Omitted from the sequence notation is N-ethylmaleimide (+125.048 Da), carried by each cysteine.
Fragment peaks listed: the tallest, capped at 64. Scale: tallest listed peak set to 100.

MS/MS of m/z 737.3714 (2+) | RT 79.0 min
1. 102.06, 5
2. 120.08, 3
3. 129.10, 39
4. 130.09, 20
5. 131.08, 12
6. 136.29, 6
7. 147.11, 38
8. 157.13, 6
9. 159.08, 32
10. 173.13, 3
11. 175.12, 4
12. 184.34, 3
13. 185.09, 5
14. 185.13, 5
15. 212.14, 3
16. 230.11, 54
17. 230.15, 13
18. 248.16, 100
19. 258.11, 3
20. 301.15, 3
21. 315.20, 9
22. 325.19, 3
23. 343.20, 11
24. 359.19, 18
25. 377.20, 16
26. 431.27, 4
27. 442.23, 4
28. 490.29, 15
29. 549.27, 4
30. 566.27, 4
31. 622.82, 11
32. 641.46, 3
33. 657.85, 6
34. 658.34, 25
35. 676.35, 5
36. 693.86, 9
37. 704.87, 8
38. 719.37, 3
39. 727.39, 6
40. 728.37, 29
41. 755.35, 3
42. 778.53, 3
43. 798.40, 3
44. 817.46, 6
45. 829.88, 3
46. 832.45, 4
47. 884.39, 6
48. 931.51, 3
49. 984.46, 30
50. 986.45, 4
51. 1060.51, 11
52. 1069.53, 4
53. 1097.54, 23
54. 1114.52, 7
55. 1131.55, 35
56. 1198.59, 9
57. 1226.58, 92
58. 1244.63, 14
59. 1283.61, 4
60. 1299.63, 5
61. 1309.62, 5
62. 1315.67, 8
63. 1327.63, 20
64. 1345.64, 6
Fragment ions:
- imm E, 102.06
- y1-H2O, 129.10
- y1-NH3, 130.09
- a2, 131.08
- y1, 147.11
- internal AI-CO, 157.13
- b2, 159.08
- internal AI, 185.13
- b3, 230.11
- y2-H2O, 230.15
- y2, 248.16
- a4, 315.20
- b4-H2O, 325.19
- b4, 343.20
- y3-H2O, 359.19
- y3, 377.20
- y4, 490.29
- b10++, 549.27
- y9++, 566.27
- y10++, 622.82
- y11++, 658.34
- y6, 676.35
- y12++, 693.86
- parent-H2O++, 728.37
- b7, 798.40
- y7, 832.45
- b9, 984.46
- y8, 1060.51
- b10, 1097.54
- y9-NH3, 1114.52
- y9, 1131.55
- a11, 1198.59
- b11, 1226.58
- y10, 1244.63
- a12, 1299.63
- b12-H2O, 1309.62
- y11, 1315.67
- b12, 1327.63
Suggested sequence: SAAIACRGEIETK, probability 99%
Mods: only the fixed ones
Error: -0.7 ppm
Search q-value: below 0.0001
Taxon: Drosophila melanogaster
Order taken from the database: G8-E9

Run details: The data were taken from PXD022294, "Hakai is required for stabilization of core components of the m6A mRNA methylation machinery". Derived from Drosophila melanogaster. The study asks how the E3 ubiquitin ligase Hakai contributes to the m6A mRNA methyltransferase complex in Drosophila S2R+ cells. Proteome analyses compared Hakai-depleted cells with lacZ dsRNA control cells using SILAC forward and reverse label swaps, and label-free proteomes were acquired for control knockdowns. Proteins were cut into peptides with trypsin. Setup: Q Exactive Plus, HCD.